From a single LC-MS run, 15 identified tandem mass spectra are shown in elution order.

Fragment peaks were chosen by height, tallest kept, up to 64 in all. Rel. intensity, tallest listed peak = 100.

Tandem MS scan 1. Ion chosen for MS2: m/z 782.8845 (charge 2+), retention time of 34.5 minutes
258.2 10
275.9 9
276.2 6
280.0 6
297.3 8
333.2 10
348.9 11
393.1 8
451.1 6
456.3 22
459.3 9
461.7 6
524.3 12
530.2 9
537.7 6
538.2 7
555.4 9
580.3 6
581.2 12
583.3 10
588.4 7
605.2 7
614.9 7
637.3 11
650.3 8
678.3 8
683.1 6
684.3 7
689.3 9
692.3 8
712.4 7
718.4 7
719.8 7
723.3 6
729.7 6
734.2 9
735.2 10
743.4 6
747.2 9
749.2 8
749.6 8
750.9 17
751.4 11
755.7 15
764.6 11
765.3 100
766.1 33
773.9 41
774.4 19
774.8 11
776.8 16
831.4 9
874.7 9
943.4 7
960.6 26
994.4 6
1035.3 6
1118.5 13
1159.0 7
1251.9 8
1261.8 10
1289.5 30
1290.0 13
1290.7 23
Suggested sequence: KGESQTSIELTDEK (0.90)
Monoisotopic mass: 1563.7628 Da
Backbone bonds with an ion: 5 of 13
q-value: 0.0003
Species: Prymnesium parvum
Observed mass: 1563.754 Da
Matched peaks: y2-H2O = 258.2 | y2 = 276.2 | b3-H2O = 297.3 | b5 = 530.2 | y5-NH3 = 588.4 | y5 = 605.2 | b7 = 718.4 | y6 = 734.2 | prec-H2O++ = 773.9 | b8 = 831.4 | b9-NH3 = 943.4 | b9 = 960.6 | b12 = 1289.5

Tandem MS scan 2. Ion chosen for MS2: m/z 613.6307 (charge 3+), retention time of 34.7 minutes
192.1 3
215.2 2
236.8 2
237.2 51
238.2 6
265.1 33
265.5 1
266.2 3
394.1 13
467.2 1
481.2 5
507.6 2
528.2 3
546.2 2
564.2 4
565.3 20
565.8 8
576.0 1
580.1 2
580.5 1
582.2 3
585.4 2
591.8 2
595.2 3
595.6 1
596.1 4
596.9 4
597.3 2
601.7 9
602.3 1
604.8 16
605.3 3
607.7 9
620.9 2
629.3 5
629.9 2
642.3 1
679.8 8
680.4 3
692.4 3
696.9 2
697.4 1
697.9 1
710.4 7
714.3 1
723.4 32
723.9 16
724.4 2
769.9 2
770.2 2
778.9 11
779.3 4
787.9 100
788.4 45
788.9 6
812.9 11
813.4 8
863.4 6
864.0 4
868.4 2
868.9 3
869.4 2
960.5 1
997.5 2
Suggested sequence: TYESTQPQAGSLSDAKR (0.90)
Monoisotopic mass: 1837.8806 Da
Backbone bonds with an ion: 5 of 16
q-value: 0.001
Observed mass: 1837.870 Da
Matched peaks: a2 = 237.2 | b2 = 265.1 | b3 = 394.1 | b4 = 481.2 | b5-H2O = 564.2 | y11++ = 565.3 | b5 = 582.2 | prec-H2O+++ = 607.7 | y12++ = 629.3 | y13++ = 679.8 | b6 = 710.4 | y14++ = 723.4 | y15-H2O++ = 778.9 | y15++ = 787.9

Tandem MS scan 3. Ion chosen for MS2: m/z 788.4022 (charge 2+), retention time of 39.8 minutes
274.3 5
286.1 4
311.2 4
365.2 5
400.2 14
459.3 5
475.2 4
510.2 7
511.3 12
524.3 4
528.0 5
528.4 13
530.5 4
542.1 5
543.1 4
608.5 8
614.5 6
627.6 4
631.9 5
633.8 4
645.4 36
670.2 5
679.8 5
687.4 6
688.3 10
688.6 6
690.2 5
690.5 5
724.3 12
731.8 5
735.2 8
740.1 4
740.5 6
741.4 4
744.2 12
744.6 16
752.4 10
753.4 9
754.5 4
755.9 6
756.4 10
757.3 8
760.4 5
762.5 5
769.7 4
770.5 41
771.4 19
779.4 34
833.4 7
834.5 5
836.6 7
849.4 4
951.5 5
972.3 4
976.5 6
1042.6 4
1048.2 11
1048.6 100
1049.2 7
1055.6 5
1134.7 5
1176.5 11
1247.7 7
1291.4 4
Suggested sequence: LSQAQPDTMESLKK (0.99)
Monoisotopic mass: 1574.7974 Da
Backbone bonds with an ion: 8 of 13
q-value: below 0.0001
Species: Prymnesium parvum
Observed mass: 1574.790 Da
Matched peaks: b3-H2O = 311.2 | b4 = 400.2 | y4 = 475.2 | b5-H2O = 510.2 | b5-NH3 = 511.3 | b5 = 528.4 | b6-NH3 = 608.5 | y12++ = 688.3 | y6 = 735.2 | b7 = 740.5 | prec-H2O++ = 779.4 | y7 = 836.6 | y8 = 951.5 | y9 = 1048.6 | y10 = 1176.5 | y11 = 1247.7

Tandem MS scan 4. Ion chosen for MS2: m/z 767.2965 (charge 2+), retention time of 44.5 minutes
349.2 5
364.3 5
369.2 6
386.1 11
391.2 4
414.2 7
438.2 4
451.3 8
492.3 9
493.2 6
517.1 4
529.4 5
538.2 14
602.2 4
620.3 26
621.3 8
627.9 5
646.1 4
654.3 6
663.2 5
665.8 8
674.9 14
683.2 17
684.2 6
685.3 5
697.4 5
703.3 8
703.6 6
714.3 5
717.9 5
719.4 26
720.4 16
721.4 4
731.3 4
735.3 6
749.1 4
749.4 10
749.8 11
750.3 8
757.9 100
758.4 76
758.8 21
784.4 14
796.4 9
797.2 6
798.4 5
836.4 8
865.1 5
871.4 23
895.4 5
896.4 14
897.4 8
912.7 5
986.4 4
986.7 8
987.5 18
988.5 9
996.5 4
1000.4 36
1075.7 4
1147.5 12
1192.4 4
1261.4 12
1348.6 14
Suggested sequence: GQSNFESDMSSC[+57.0215]GK (0.99)
Monoisotopic mass: 1532.5872 Da
Backbone bonds with an ion: 9 of 13
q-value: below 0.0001
Species: Prymnesium parvum
Observed mass: 1532.578 Da
Matched peaks: y3 = 364.3 | b4-H2O = 369.2 | y4 = 451.3 | y5 = 538.2 | b6 = 663.2 | y12++ = 674.9 | prec-H2O++ = 757.9 | y7 = 784.4 | y8 = 871.4 | b9 = 996.5 | y9 = 1000.4 | y10 = 1147.5 | y11 = 1261.4 | y12 = 1348.6

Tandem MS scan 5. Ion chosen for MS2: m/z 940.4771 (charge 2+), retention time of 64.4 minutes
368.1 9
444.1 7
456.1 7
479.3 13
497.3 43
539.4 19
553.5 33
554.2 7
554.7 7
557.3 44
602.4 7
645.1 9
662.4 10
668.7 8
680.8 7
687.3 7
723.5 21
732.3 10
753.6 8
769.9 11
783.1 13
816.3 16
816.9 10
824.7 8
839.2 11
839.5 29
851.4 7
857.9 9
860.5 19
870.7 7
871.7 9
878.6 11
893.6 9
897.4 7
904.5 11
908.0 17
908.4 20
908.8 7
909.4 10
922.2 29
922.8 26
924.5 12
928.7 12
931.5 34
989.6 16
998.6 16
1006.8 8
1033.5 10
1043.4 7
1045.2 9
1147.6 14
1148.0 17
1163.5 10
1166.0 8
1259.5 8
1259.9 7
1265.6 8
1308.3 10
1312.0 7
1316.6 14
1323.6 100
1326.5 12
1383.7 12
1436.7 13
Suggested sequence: SDLKLPVEM[+15.9949]QPEPPGAR (0.99)
Monoisotopic mass: 1878.9509 Da
Backbone bonds with an ion: 8 of 16
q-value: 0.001
Species: Prymnesium parvum
Observed mass: 1878.940 Da
Matched peaks: b4 = 444.1 | y5-H2O = 479.3 | y5 = 497.3 | b5 = 557.3 | y12++ = 662.4 | y7 = 723.5 | b7 = 753.6 | y14++ = 783.1 | y15++ = 839.5 | y8 = 851.4 | prec-H2O++ = 931.5 | y12 = 1323.6 | b12 = 1383.7 | y13 = 1436.7

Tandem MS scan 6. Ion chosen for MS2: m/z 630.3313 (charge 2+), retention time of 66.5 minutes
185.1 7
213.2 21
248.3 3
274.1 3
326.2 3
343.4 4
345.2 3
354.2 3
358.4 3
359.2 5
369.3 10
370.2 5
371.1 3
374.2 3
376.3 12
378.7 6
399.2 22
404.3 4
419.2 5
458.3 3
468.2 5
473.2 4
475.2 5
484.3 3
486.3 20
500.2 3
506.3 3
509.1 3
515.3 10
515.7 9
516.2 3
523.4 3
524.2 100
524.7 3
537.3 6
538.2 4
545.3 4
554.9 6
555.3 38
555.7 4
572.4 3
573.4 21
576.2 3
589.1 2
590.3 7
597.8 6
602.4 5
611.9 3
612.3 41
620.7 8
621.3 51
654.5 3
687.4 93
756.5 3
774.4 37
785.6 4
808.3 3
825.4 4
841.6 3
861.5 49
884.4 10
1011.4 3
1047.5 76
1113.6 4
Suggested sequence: LVWSSPDVQTK (0.99)
Monoisotopic mass: 1258.6558 Da
Backbone bonds with an ion: 9 of 10
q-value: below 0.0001
Species: Prymnesium parvum
Observed mass: 1258.648 Da
Matched peaks: a2 = 185.1 | b2 = 213.2 | y2 = 248.3 | y3-NH3 = 359.2 | y3 = 376.3 | b3 = 399.2 | b4-H2O = 468.2 | y4 = 475.2 | b4 = 486.3 | y9-H2O++ = 515.3 | y9++ = 524.2 | b5-H2O = 555.3 | y5-H2O = 572.4 | b5 = 573.4 | y5 = 590.3 | prec-H2O++ = 621.3 | y6 = 687.4 | y7-H2O = 756.5 | y7 = 774.4 | y8 = 861.5 | b8 = 884.4 | y9 = 1047.5 | b10 = 1113.6

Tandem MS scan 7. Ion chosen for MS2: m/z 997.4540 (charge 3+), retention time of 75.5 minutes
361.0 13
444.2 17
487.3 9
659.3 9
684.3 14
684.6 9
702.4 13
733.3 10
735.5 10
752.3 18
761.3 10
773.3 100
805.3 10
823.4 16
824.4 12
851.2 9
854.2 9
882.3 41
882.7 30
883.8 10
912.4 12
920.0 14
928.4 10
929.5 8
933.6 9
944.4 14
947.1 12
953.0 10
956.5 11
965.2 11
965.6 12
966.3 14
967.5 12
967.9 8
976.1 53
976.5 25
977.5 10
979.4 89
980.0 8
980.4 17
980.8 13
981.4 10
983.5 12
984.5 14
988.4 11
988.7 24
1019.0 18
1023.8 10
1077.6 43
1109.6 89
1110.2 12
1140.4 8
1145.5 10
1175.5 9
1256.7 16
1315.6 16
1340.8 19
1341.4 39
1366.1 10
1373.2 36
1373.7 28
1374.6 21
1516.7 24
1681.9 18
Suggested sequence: ARTDEEIEAATSVPM[+15.9949]SELRDPEADDAR (0.90)
Monoisotopic mass: 2989.3571 Da
Backbone bonds with an ion: 9 of 26
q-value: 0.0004
Species: Prymnesium parvum
Observed mass: 2989.340 Da
Matched peaks: y3 = 361.0 | b4 = 444.2 | y6-NH3 or y18+++ = 659.3 | b6-H2O = 684.3 | b6 = 702.4 | y13++ = 761.3 | y7 = 773.3 | y24-H2O+++ = 882.3 | b8 = 944.4 | y17++ = 953.0 | y18-H2O++ = 979.4 | y18++ = 988.7 | y19++ = 1023.8 | b20++ = 1109.6 | y10-NH3 = 1140.4 | y21++ = 1145.5 | b12-H2O = 1256.7 | b24++ = 1315.6 | b25++ = 1373.2 | b13 or y12 = 1373.7

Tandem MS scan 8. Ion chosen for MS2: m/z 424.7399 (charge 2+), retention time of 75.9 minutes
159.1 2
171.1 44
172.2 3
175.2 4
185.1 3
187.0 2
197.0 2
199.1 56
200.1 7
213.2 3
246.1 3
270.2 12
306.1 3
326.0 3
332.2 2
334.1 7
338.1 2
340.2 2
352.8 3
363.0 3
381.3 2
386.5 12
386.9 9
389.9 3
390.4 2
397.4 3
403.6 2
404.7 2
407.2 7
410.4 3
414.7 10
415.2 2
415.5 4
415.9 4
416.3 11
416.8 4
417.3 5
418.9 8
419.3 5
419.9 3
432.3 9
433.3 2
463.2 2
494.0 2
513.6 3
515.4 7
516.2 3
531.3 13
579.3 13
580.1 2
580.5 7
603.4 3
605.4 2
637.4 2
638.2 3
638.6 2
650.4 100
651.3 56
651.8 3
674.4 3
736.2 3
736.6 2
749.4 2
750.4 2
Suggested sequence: VVAFWAR (0.99)
Monoisotopic mass: 847.4705 Da
Backbone bonds with an ion: 6 of 6
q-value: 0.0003
Species: Prymnesium parvum
Observed mass: 847.465 Da
Matched peaks: imm W = 159.1 | a2 = 171.1 | y1 = 175.2 | b2 = 199.1 | b3 = 270.2 | y3-NH3 = 415.2 | b4 = 417.3 | y3 = 432.3 | y3 M+1 = 433.3 | y4 = 579.3 | b5 = 603.4 | y5 = 650.4 | y5 M+1 = 651.3 | b6 = 674.4 | y6 = 749.4

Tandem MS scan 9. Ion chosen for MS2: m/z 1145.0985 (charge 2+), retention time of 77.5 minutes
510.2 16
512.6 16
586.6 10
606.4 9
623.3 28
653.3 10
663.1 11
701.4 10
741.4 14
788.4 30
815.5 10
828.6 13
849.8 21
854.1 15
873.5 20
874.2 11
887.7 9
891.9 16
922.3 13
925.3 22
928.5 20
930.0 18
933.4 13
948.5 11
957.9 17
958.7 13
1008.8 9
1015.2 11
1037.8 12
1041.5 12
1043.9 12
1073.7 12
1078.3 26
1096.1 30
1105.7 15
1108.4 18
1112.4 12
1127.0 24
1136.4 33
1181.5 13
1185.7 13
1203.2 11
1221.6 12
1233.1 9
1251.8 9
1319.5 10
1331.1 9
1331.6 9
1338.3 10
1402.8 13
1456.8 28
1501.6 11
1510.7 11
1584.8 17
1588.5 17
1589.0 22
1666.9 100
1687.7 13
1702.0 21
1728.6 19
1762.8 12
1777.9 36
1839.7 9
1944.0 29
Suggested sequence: IMIHQPLGGAQGQAADIEIQAK (0.90)
Monoisotopic mass: 2288.1947 Da
Backbone bonds with an ion: 6 of 21
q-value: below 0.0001
Species: Prymnesium parvum
Observed mass: 2288.182 Da
Matched peaks: b5-NH3 = 606.4 | b5 = 623.3 | y6 = 701.4 | b7-H2O = 815.5 | b8-NH3 = 873.5 | prec-H2O++ = 1136.4 | b12-H2O = 1185.7 | b14 = 1402.8 | y15 = 1456.8 | y17 = 1666.9 | b17 = 1702.0 | y18-NH3 = 1777.9 | b19 = 1944.0

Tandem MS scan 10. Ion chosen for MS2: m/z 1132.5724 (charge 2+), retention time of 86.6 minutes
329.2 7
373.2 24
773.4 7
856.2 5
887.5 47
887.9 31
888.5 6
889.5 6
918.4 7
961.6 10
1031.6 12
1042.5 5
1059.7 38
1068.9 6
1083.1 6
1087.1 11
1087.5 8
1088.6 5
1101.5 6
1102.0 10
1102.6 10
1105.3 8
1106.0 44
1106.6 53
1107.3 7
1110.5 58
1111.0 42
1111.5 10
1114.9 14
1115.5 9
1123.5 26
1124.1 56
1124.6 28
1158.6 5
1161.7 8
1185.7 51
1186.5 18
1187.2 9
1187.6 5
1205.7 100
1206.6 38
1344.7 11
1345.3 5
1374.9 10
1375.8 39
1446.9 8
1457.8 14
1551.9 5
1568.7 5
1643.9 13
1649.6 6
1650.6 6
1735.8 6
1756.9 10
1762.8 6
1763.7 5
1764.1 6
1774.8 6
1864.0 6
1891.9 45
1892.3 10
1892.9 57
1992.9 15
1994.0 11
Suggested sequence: VYVENGQLRPFSC[+57.0215]VIETPR (0.90)
Monoisotopic mass: 2263.1419 Da
Backbone bonds with an ion: 8 of 18
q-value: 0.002
Observed mass: 2263.130 Da
Matched peaks: y3 = 373.2 | b7-NH3 = 773.4 | y15++ = 887.5 | y8 = 961.6 | a9 = 1031.6 | b9-NH3 = 1042.5 | b9 = 1059.7 | y18++ = 1083.1 | prec-H2O++ = 1123.5 | y10 = 1205.7 | y10 M+1 = 1206.6 | y11-NH3 = 1344.7 | y12-NH3 = 1457.8 | b14 = 1649.6 | b14 M+1 = 1650.6 | y15-NH3 = 1756.9 | b15 = 1762.8 | b15 M+1 = 1763.7 | a16 = 1864.0 | b16 = 1891.9 | b17 = 1992.9 | b17 M+1 = 1994.0

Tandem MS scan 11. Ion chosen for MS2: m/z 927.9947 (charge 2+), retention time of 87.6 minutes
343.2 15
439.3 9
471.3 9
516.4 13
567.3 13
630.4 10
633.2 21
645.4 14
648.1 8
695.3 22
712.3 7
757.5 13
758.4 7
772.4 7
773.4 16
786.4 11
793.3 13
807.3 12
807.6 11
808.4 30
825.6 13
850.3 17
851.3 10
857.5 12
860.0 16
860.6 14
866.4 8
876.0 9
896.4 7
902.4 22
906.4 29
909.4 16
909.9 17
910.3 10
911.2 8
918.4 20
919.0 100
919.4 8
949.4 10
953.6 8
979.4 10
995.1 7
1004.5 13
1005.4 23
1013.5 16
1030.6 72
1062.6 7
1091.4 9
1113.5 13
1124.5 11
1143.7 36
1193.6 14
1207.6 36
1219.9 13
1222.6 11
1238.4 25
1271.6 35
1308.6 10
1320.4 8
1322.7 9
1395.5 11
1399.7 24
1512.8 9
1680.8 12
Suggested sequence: QLTLQQIQEQEELVR (0.99)
Monoisotopic mass: 1853.9847 Da
Backbone bonds with an ion: 11 of 14
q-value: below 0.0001
Species: Prymnesium parvum
Observed mass: 1853.975 Da
Matched peaks: b3 = 343.2 | b4-NH3 = 439.3 | y4 = 516.4 | b5-NH3 = 567.3 | y5 = 645.4 | b6-NH3 = 695.3 | b6 = 712.3 | y6 = 773.4 | y13++ = 807.6 | b7-NH3 = 808.4 | b7 = 825.6 | y7 = 902.4 | prec-H2O++ = 919.0 | b8 = 953.6 | y8-NH3 = 1013.5 | y8 = 1030.6 | y9 = 1143.7 | b10-NH3 = 1193.6 | y10 = 1271.6 | b11-NH3 = 1322.7 | y11 = 1399.7 | y12 = 1512.8 | b14 = 1680.8

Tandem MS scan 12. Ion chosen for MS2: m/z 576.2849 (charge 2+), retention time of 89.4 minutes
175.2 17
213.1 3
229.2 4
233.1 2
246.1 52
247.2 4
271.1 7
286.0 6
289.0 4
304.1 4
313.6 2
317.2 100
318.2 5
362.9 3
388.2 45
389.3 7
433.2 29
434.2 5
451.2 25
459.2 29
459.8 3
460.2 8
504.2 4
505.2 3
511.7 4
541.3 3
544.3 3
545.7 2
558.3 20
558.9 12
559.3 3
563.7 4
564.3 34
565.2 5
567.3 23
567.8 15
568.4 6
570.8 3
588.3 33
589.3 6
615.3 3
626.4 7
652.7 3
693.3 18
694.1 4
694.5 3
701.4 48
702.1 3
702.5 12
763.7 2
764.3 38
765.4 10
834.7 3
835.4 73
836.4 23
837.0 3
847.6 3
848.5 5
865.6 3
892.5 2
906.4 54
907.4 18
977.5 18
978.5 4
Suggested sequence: [+42.0106]-SSSFLEAAAAR (0.99)
Monoisotopic mass: 1150.5619 Da
Backbone bonds with an ion: 8 of 10
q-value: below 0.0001
Species: Prymnesium parvum
Observed mass: 1150.555 Da
Matched peaks: y1 = 175.2 | y2-NH3 = 229.2 | y2 = 246.1 | b3-H2O = 286.0 | b3 = 304.1 | y3 = 317.2 | y4 = 388.2 | y4 M+1 = 389.3 | b4-H2O = 433.2 | b4-H2O M+1 = 434.2 | b4 = 451.2 | y5 = 459.2 | b5 = 564.3 | b5 M+1 = 565.2 | prec-H2O++ = 567.3 | y6 = 588.3 | y6 M+1 = 589.3 | b6 = 693.3 | y7 = 701.4 | b7 = 764.3 | b7 M+1 = 765.4 | b8 = 835.4 | b8 M+1 = 836.4 | y8 = 848.5 | b9 = 906.4 | b9 M+1 = 907.4 | b10 = 977.5 | b10 M+1 = 978.5

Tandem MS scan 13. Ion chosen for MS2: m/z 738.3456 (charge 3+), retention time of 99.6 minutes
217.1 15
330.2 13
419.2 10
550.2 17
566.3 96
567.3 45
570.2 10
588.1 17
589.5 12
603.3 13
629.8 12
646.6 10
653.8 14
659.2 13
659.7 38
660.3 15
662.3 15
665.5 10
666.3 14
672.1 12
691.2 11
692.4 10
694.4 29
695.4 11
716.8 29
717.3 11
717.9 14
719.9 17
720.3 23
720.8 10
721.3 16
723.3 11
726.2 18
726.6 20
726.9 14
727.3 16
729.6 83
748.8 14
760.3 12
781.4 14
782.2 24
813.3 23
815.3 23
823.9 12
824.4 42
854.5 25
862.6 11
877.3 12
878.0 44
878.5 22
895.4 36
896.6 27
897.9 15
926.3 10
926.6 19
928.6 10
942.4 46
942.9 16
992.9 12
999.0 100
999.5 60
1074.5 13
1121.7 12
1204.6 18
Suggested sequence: SELEEELEELETYKEQSK (0.90)
Monoisotopic mass: 2212.0271 Da
Backbone bonds with an ion: 8 of 17
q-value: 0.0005
Species: Prymnesium parvum
Observed mass: 2212.015 Da
Matched peaks: b2 = 217.1 | b3 = 330.2 | y10+++ = 419.2 | b5-H2O = 570.2 | b5 = 588.1 | b6 = 717.3 | y12++ = 748.8 | y6 = 782.2 | y14++ = 878.0 | b15++ = 926.6 | y15++ = 942.4 | y16++ = 999.0

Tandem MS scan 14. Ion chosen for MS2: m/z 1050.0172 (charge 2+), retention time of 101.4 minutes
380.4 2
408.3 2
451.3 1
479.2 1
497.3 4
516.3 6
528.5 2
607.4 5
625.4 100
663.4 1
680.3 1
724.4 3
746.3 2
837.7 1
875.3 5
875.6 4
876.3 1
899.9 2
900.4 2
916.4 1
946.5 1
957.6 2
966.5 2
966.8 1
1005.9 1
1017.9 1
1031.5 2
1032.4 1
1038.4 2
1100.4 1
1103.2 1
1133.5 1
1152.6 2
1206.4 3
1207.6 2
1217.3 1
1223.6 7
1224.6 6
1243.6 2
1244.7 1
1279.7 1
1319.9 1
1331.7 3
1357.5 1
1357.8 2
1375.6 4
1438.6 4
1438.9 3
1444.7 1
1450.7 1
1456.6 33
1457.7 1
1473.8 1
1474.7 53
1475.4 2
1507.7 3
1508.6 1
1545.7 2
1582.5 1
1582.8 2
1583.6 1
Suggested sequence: ASYTMTLDSYELVPPNVAK (0.90)
Monoisotopic mass: 2098.0293 Da
Backbone bonds with an ion: 4 of 18
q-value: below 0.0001
Species: Prymnesium parvum
Observed mass: 2098.020 Da
Matched peaks: y6-H2O = 607.4 | y6 = 625.4 | y7 = 724.4 | y9 = 966.5 | y12 = 1331.7 | b12 = 1375.6 | b13-H2O = 1456.6 | b13-H2O M+1 = 1457.7 | b13 = 1474.7

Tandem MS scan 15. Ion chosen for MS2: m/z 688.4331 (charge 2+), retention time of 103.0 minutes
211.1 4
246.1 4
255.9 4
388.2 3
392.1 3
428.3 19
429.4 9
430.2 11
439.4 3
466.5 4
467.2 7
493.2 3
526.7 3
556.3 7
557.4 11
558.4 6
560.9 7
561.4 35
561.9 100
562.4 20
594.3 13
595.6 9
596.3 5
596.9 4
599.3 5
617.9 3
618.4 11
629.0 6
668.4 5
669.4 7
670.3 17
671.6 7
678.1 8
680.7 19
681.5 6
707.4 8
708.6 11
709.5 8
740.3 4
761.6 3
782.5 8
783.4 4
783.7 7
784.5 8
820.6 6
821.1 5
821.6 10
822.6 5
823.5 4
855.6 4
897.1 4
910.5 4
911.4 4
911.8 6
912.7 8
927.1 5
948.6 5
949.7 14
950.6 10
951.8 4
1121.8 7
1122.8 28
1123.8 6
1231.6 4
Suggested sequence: AALPIGAIIQPLAK (0.90)
Monoisotopic mass: 1374.8599 Da
Backbone bonds with an ion: 5 of 13
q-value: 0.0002
Species: Prymnesium parvum
Observed mass: 1374.852 Da
Matched peaks: y4 = 428.3 | y5 = 556.3 | y11++ = 561.4 | b7 = 594.3 | y6 = 669.4 | b8 = 707.4 | y7 = 782.5 | y7 M+1 = 783.4 | b9 = 820.6 | b10 = 948.6

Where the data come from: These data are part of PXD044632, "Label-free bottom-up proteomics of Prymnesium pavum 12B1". The sample was sourced from Prymnesium parvum. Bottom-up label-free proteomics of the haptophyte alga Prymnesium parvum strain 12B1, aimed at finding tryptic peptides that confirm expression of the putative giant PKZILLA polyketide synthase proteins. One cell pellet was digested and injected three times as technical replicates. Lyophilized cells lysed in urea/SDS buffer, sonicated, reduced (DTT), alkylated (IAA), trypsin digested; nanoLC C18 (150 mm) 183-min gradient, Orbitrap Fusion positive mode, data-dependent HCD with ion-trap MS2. Sample details: strain: 12B1; material: lyophilized cell pellet; extract: tryptic peptides (urea/SDS lysate). The proteins were cleaved with trypsin. Spectra from Orbitrap Fusion, fragmentation method CID. Fragment tolerance: 0.5 m/z.